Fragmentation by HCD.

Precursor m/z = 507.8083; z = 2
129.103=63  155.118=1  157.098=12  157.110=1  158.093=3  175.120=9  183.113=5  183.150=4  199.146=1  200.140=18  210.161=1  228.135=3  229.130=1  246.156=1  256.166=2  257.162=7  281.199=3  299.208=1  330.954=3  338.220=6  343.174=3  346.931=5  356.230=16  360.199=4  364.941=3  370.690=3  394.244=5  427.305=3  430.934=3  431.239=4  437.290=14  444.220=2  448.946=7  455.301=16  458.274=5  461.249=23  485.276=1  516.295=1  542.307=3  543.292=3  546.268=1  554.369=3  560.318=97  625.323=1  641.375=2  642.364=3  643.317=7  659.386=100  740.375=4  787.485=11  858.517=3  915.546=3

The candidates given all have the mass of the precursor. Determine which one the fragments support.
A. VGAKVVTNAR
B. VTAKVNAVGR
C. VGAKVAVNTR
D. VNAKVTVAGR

Choice A, VGAKVVTNAR. Matched ions (b and y): 16 for A, 4 for B, 12 for C and 3 for D.

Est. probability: 0.99
Assigned peaks: 129.103 a2 | 157.098 b2 | 157.110 y1-H2O | 158.093 y1-NH3 | 175.120 y1 | 199.146 internal VV | 200.140 a3 | 228.135 b3 | 229.130 y2-NH3 | 246.156 y2 | 257.162 internal GAK | 299.208 internal AKV | 338.220 b4-H2O | 343.174 y3-NH3 | 356.230 b4 | 360.199 y3 | 394.244 y7++ | 427.305 a5 | 437.290 b5-H2O | 444.220 y4-NH3 | 455.301 b5 | 458.274 y9++ | 461.249 y4 | 542.307 y5-H2O | 543.292 y5-NH3 | 554.369 b6 | 560.318 y5 | 641.375 y6-H2O | 642.364 y6-NH3 | 659.386 y6 | 787.485 y7 | 858.517 y8 | 915.546 y9